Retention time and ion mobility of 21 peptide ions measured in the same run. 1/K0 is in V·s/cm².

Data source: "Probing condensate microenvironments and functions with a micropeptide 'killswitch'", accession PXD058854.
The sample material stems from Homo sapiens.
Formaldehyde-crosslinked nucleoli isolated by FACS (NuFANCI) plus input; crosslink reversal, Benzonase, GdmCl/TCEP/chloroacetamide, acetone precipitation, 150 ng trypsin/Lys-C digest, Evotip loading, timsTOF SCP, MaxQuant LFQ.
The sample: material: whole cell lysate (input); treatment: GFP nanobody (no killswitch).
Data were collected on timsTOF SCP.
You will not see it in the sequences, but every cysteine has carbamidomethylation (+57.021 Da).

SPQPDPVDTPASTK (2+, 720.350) RT 17.3 min; 1/K0 = 1.004
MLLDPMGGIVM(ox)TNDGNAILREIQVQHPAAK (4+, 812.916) RT 52.2 min; 1/K0 = 1.020
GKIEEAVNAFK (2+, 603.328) RT 27.1 min; 1/K0 = 0.928
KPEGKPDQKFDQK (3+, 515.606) RT 10.8 min; 1/K0 = 0.795
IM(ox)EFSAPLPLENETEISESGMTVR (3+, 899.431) RT 49.3 min; 1/K0 = 1.072
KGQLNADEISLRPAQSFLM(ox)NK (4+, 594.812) RT 38.6 min; 1/K0 = 0.878
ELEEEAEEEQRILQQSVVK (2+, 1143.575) RT 39.9 min; 1/K0 = 1.339
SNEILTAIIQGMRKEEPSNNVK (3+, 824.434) RT 48.6 min; 1/K0 = 1.042
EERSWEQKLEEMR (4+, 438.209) RT 30.3 min; 1/K0 = 0.756
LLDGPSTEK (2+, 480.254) RT 16.4 min; 1/K0 = 0.811
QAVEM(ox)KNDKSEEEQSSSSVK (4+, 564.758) RT 11.8 min; 1/K0 = 0.838
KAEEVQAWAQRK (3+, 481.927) RT 15.3 min; 1/K0 = 0.784
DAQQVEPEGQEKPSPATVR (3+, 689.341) RT 17.1 min; 1/K0 = 0.930
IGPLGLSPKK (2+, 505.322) RT 24.8 min; 1/K0 = 0.869
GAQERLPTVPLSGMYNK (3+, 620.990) RT 36.8 min; 1/K0 = 0.819
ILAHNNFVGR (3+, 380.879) RT 19.6 min; 1/K0 = 0.713
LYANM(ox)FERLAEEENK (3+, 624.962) RT 41.3 min; 1/K0 = 0.886
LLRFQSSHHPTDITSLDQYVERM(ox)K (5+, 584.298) RT 34.9 min; 1/K0 = 0.865
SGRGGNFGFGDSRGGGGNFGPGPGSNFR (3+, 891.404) RT 30.6 min; 1/K0 = 0.977
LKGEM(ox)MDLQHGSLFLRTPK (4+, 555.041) RT 37.4 min; 1/K0 = 0.831
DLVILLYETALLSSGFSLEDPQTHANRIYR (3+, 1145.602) RT 63.6 min; 1/K0 = 1.211